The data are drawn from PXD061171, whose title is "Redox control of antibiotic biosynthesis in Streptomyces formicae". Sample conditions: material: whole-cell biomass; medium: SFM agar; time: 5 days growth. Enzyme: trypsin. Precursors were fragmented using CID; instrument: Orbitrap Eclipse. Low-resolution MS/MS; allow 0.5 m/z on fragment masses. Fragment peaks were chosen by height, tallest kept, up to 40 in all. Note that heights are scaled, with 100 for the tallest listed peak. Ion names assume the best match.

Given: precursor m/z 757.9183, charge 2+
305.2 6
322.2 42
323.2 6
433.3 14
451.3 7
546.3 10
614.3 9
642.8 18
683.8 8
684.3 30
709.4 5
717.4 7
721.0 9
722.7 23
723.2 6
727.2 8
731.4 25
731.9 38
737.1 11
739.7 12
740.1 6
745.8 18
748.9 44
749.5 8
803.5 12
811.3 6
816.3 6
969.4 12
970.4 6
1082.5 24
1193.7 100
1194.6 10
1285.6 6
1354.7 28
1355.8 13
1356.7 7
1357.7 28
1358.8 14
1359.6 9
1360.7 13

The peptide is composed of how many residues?
The peptide is 10 residues long.

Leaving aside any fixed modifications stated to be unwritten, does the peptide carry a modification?
Yes. On the peptide: a TMTpro tag on the N-terminus.

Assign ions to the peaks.
322.2 -> y2 +FR | 811.3 -> y6 | 969.4 -> y8 +GT | 1082.5 -> y9 +L | 433.3 -> b1 +[+304.2071]-Q | 546.3 -> b2 +L | 803.5 -> b5 +GTV | 1193.7 -> b8 +FQD | 305.2 -> y2-NH3 | 748.9 -> p-H2O^2+ | 970.4 -> y8 isotope | 1194.6 -> b8 isotope

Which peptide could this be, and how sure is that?
* [+304.2071]-QLGTVFQDFR (0.99)